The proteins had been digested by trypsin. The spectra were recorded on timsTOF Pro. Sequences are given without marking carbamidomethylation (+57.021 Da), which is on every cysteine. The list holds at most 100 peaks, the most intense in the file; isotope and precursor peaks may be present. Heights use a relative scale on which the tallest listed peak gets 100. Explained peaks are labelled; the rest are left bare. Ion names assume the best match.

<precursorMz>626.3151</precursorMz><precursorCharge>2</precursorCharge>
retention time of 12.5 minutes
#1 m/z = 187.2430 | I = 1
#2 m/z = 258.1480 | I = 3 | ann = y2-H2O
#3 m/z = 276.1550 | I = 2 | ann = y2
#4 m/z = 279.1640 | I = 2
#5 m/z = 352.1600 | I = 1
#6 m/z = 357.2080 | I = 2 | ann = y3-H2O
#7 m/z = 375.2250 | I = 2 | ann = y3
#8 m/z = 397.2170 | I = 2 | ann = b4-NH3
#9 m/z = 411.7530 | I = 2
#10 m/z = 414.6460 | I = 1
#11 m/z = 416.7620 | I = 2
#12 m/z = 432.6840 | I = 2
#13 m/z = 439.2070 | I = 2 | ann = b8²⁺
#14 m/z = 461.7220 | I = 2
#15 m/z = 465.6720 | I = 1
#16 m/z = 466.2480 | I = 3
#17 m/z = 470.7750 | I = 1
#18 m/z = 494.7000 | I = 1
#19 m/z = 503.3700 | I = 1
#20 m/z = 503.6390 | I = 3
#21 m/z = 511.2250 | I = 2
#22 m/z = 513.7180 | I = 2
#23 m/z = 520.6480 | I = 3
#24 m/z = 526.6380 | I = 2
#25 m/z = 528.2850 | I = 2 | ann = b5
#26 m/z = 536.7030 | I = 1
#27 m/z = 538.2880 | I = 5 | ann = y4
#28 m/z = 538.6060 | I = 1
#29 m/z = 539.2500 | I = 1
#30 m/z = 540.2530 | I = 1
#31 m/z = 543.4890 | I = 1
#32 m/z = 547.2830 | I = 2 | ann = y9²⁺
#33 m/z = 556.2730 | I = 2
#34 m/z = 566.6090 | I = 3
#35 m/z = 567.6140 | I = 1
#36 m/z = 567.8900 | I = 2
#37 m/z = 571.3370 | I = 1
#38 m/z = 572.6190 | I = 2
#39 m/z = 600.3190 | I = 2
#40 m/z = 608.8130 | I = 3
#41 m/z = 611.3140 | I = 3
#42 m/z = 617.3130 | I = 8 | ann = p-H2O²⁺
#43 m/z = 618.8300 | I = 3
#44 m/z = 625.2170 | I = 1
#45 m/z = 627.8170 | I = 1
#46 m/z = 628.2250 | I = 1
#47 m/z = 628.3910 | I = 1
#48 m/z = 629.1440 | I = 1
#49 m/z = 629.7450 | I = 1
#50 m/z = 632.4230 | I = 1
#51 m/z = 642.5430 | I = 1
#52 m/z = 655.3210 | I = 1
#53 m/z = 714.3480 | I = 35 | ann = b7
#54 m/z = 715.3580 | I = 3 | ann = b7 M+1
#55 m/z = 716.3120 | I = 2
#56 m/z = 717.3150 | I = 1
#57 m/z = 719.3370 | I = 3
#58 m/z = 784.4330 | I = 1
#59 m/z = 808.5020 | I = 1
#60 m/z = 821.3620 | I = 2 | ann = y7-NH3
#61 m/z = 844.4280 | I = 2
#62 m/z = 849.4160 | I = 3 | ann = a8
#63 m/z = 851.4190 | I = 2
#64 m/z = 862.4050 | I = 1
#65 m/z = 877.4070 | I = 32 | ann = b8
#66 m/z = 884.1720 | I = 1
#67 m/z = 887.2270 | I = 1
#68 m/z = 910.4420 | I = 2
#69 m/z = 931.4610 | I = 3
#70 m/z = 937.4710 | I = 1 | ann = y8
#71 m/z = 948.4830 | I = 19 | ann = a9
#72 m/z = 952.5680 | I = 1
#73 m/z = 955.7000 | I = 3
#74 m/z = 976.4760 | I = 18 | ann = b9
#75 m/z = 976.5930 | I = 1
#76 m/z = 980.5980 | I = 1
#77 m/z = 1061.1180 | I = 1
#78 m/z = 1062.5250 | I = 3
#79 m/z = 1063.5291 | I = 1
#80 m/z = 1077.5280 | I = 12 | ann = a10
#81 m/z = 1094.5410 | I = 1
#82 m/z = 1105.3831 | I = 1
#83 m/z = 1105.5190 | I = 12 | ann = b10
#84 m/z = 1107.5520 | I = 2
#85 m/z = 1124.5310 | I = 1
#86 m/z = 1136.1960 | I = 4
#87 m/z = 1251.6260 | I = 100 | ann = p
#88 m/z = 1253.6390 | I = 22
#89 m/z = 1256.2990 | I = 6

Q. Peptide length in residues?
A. Number of residues: 11.

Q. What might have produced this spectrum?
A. SARVNADYVEK - 0.99

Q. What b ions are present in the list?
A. b5, b7, b8, b9 and b10.